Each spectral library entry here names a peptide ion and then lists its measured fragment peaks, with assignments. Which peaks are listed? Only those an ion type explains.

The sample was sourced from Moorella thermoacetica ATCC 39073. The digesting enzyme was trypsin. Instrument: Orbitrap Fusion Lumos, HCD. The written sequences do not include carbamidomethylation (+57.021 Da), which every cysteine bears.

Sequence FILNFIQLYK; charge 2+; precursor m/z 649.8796
120.0810:40 = Imm-F
129.1023:6 = y1-H2O
130.0867:6 = y1-NH3
136.0758:10 = Imm-Y
147.1132:10 = y1
199.1804:4 = int(IL-CO)
227.1754:3 = int(IL)
228.1345:9 = int(LN)
233.1650:100 = a2
234.1240:2 = int(NF-CO)
242.1504:7 = int(IQ)
261.1599:34 = b2
262.1185:4 = int(NF)
310.1759:10 = y2
355.2367:4 = int(IQL)
374.2447:3 = b3
375.2029:17 = int(LNF)
389.2187:7 = int(FIQ)
405.2135:3 = int(QLY)
423.2604:13 = y3
460.2937:3 = a4
471.2587:3 = b4-NH3
488.2867:5 = b4
502.3046:4 = int(FIQL)
503.2625:6 = int(NFIQ)
533.3123:5 = y4-H2O
534.2921:8 = y4-NH3
551.3191:16 = y4
664.4034:16 = y5
811.4705:20 = y6
908.4921:5 = y7-NH3
925.5145:37 = y7
1021.5781:5 = y8-NH3
1038.5995:66 = y8
1151.6821:3 = y9
Confidence in the match: 0.99

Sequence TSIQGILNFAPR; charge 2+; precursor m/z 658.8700
120.0811:25 = Imm-F
161.0925:6 = a2
171.0766:2 = b2-H2O
173.1288:4 = int(SI-CO)
175.1192:9 = y1
183.1132:3 = int(SI-H2O)
186.0873:2 = int(QG)
189.0871:11 = b2
201.1236:5 = int(SI)
242.1503:10 = int(IQ)
255.1454:8 = y2-NH3
272.1719:30 = y2
284.1607:17 = b3-H2O
299.1714:7 = int(IQG)
302.1712:3 = b3
329.1831:2 = int(SIQ)
343.2096:10 = y3
430.2315:2 = b4
469.2395:3 = b5-H2O
487.2529:3 = b5
490.2757:10 = y4
587.2949:2 = y5-NH3
604.3207:21 = y5
717.4051:45 = y6
830.4871:14 = y7
887.5104:100 = y8
998.5441:16 = y9-NH3
1015.5692:58 = y9
1128.6493:9 = y10
Confidence in the match: 0.99

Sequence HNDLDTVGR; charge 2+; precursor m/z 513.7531
110.0716:100 = Imm-H
158.0929:8 = y1-NH3
175.1193:37 = y1
224.1154:4 = a2
235.0829:11 = b2-NH3
252.1094:21 = b2
349.1257:6 = b3-H2O
367.1357:9 = b3
432.2570:48 = y4
504.7482:12 = parent-H2O²⁺
505.2400:7 = parent-NH3²⁺
547.2854:21 = y5
595.2538:5 = b5
660.3688:24 = y6
775.4003:22 = y7
871.4352:7 = y8-H2O
872.4136:11 = y8-NH3
889.4388:72 = y8
Confidence in the match: 0.99

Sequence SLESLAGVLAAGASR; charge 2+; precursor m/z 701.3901
157.1338:8 = int(LA-CO)
173.1288:40 = a2
175.1194:18 = y1
185.1292:8 = int(LA)
201.1236:28 = b2
242.1503:4 = int(LAG)
243.1355:4 = int(LE)
254.1501:9 = int(SLA-H2O)
272.1605:6 = int(SLA)
312.1560:7 = b3-H2O
330.1653:12 = b3
390.2098:12 = y4
399.1870:14 = b4-H2O
417.1988:9 = b4
461.2465:14 = y5
512.2698:7 = b5-H2O
532.2850:25 = y6
645.3687:43 = y7
744.4393:16 = y8
801.4590:100 = y9
872.4981:99 = y10
985.5786:21 = y11
1072.6135:33 = y12
1201.6587:16 = y13
Confidence in the match: 0.99